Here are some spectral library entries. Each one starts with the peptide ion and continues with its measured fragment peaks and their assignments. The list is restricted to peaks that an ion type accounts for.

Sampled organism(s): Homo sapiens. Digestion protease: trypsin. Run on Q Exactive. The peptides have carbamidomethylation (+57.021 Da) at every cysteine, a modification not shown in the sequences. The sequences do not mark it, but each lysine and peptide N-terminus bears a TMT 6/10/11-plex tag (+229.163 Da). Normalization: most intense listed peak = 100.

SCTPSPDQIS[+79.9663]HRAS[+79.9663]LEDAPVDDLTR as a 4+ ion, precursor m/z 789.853
mz = 110.071; I = 14; ion = imm H
mz = 157.097; I = 11; ion = PS-CO internal
mz = 158.092; I = 16; ion = y1-NH3
mz = 167.081; I = 11; ion = PS-H2O internal
mz = 175.119; I = 41; ion = y1
mz = 185.092; I = 24; ion = PS internal
mz = 213.086; I = 34; ion = PD internal
mz = 230.170; I = 58; ion = intact tag
mz = 259.139; I = 14; ion = y2-NH3
mz = 312.155; I = 14; ion = PVD internal
mz = 317.201; I = 25; ion = b1
mz = 341.145; I = 16; ion = PDQ internal
mz = 389.250; I = 41; ion = y3
mz = 427.182; I = 14; ion = PVDD internal
mz = 449.236; I = 16; ion = a2
mz = 477.232; I = 42; ion = b2
mz = 504.276; I = 47; ion = y4
mz = 550.285; I = 34; ion = a3
mz = 560.269; I = 16; ion = b3-H2O
mz = 578.280; I = 100; ion = b3
mz = 619.303; I = 32; ion = y5
mz = 718.371; I = 28; ion = y6
mz = 734.369; I = 22; ion = a5
mz = 762.363; I = 42; ion = b5
mz = 815.425; I = 46; ion = y7
mz = 886.465; I = 33; ion = y8
mz = 974.438; I = 18; ion = b7
mz = 1001.485; I = 12; ion = y9
Conf.: 0.95

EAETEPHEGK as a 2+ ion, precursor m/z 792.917
mz = 110.071; I = 12; ion = imm H
mz = 230.170; I = 100; ion = intact tag
mz = 235.118; I = 12; ion = PH internal
mz = 331.218; I = 16; ion = a1
mz = 359.212; I = 42; ion = b1
mz = 376.274; I = 20; ion = y1
mz = 402.254; I = 10; ion = a2
mz = 430.249; I = 16; ion = b2
mz = 433.297; I = 40; ion = y2
mz = 559.292; I = 25; ion = b3
mz = 562.341; I = 26; ion = y3
mz = 660.340; I = 23; ion = b4
mz = 699.396; I = 9; ion = y4
mz = 761.386; I = 23; ion = a5
mz = 771.368; I = 12; ion = b5-H2O
mz = 789.381; I = 35; ion = b5
mz = 796.448; I = 50; ion = y5
Conf.: 0.99

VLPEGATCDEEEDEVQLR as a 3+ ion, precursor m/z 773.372
mz = 133.043; I = 28; ion = imm C(cam)
mz = 158.092; I = 17; ion = y1-NH3
mz = 175.118; I = 42; ion = y1
mz = 217.081; I = 11; ion = DE-CO internal
mz = 230.169; I = 56; ion = intact tag
mz = 245.076; I = 20; ion = DE internal
mz = 276.064; I = 18; ion = CD internal
mz = 288.202; I = 14; ion = y2
mz = 301.242; I = 22; ion = a1
mz = 329.237; I = 59; ion = b1
mz = 355.160; I = 11; ion = PEGA internal
mz = 416.260; I = 15; ion = y3
mz = 442.321; I = 100; ion = b2
mz = 515.329; I = 23; ion = y4
mz = 644.371; I = 20; ion = y5
mz = 668.414; I = 26; ion = b4
mz = 725.436; I = 46; ion = b5
mz = 759.398; I = 21; ion = y6
mz = 768.478; I = 12; ion = a6
mz = 796.476; I = 24; ion = b6
mz = 888.442; I = 13; ion = y7
mz = 1017.484; I = 15; ion = y8
Conf.: 0.99

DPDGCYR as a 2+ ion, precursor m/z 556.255
mz = 112.087; I = 13; ion = imm R-NH3
mz = 133.043; I = 17; ion = imm C(cam)
mz = 136.075; I = 56; ion = imm Y
mz = 158.092; I = 26; ion = y1-NH3
mz = 175.119; I = 67; ion = y1
mz = 185.092; I = 7; ion = PD-CO internal
mz = 213.087; I = 10; ion = PD internal
mz = 218.059; I = 13; ion = GC internal
mz = 230.170; I = 69; ion = intact tag
mz = 270.107; I = 11; ion = PDG internal
mz = 321.155; I = 26; ion = y2-NH3
mz = 338.181; I = 8; ion = y2
mz = 345.196; I = 72; ion = b1
mz = 430.138; I = 13; ion = PDGC internal
mz = 442.250; I = 6; ion = b2
mz = 538.207; I = 6; ion = y4-NH3
mz = 614.297; I = 21; ion = b4
mz = 746.331; I = 24; ion = a5
mz = 750.284; I = 13; ion = y6-NH3
mz = 767.312; I = 100; ion = y6
mz = 774.328; I = 12; ion = b5
Conf.: 0.98